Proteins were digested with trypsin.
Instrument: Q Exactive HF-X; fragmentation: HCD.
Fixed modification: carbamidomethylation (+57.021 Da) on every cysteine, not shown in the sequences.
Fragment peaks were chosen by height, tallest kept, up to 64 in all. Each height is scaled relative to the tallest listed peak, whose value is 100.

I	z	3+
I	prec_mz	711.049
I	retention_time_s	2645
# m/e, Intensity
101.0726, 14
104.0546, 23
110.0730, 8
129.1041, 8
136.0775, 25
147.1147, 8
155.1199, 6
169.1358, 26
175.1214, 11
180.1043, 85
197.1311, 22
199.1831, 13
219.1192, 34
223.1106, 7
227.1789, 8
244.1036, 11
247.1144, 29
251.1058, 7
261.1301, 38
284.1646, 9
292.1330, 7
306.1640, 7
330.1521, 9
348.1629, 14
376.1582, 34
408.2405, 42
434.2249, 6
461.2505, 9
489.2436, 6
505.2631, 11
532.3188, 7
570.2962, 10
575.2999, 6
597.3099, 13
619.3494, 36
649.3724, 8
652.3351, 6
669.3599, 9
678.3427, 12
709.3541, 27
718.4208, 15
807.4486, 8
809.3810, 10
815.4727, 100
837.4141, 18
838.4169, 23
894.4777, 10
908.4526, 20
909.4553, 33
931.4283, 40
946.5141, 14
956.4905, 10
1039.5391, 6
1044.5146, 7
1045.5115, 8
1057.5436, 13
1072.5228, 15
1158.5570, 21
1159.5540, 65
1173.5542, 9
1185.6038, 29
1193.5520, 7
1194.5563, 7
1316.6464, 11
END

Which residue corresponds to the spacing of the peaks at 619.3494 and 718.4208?
Between the peaks lies a gap of 99.0714, matching valine (V), for which the residue mass is 99.0684.

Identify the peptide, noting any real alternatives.
GTTSLHPISYQMPVSSAQVK (prob. 90%)

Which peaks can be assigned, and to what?
101.0726,Q immonium
104.0546,M immonium
110.0730,H immonium
129.1041,y1-H2O
136.0775,Y immonium
147.1147,y1
284.1646,int(PVS)
408.2405,y8²⁺
532.3188,y5
570.2962,int(PVSSAQ)
597.3099,b6
619.3494,y6
718.4208,y7
807.4486,b8
815.4727,y8
894.4777,b9
946.5141,y9
1039.5391,b10-H2O
1057.5436,b10
1185.6038,b11
1316.6464,b12
Apparently also in the isolation window: M[Oxidation]VEIPDEEWQK/2 at m/z 710.34, with b2 247.1144, b3 376.1582, b4 489.2436, y7 931.4283, y8 1044.5146, y9 1173.5542